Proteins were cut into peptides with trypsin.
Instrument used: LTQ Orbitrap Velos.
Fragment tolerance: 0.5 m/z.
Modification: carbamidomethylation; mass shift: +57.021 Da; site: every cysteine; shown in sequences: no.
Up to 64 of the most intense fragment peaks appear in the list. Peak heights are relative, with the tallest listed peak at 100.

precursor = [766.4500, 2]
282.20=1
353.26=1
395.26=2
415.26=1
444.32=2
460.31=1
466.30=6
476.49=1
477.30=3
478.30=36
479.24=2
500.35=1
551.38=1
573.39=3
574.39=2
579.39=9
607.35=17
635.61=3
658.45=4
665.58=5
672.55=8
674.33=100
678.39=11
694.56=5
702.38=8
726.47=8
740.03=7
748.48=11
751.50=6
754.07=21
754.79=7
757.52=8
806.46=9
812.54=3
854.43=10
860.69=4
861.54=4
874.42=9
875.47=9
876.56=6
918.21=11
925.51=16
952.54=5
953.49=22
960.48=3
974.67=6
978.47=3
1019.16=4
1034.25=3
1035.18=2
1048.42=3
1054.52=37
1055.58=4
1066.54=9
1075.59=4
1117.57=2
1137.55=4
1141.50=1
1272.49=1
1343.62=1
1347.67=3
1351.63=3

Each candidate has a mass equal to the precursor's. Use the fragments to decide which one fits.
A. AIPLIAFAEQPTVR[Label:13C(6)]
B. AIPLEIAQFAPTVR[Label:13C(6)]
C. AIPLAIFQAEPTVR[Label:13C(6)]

Candidate C: AIPLAIFQAEPTVR[Label:13C(6)]. Looking at matched b and y ions, we get 13 for A, 8 for B and 19 for C.

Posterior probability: 0.99
Identified fragments: 282.20 [b3]; 395.26 [b4]; 466.30 [b5]; 477.30 [y8^2]; 478.30 [y4]; 479.24 [y4 13C]; 579.39 [b6]; 607.35 [y5]; 674.33 [y12^2]; 678.39 [y6]; 726.47 [b7]; 757.52 [parent-H2O^2]; 806.46 [y7]; 854.43 [b8]; 925.51 [b9]; 953.49 [y8]; 1054.52 [b10]; 1055.58 [b10 13C]; 1066.54 [y9]; 1137.55 [y10]; 1347.67 [y12]; 1351.63 [b13]